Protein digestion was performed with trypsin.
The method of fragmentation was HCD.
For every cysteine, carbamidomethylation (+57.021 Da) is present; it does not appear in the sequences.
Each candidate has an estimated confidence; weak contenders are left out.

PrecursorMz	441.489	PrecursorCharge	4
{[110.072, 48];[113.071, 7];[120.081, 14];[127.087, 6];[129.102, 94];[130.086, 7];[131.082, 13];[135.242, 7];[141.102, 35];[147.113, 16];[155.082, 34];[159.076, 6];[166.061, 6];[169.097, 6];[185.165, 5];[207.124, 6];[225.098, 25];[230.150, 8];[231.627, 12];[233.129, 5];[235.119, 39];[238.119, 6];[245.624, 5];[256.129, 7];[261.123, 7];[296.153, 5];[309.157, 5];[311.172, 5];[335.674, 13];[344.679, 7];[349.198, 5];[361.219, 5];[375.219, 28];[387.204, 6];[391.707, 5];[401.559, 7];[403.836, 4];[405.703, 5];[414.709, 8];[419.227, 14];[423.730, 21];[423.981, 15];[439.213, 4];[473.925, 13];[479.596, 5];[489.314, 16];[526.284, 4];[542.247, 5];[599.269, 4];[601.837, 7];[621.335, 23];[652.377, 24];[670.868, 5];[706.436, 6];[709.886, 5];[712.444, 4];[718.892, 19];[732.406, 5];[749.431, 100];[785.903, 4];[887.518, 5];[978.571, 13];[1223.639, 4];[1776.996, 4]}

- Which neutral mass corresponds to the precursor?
  Result 1761.927 Da; calc: (m/z − 1.00728) × 4.

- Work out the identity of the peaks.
  147.113: y1
489.314: y4
652.377: y5
749.431: y6
375.219: y6^2
978.571: y8
601.837: y10^2
401.559: y10^3
718.892: y12^2
479.596: y12^3
423.730: y15^4
169.097: b2
129.102: y1-18
130.086: y1-17
732.406: y6-17
709.886: y12-18^2
309.157: b4-18
141.102: a2
127.087: internal PG-28
131.082: internal GT-28
155.082: internal PG
159.076: internal GT
207.124: internal PH-28
225.098: internal HS
230.150: internal TK
233.129: internal PY-28
235.119: internal PH
238.119: internal PGT-18
256.129: internal PGT
261.123: internal PY
110.072: imm. H
423.981: y15^4 isotope

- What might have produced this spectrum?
  #1 APGTPHSHTKPYVRSK (firm, 99%)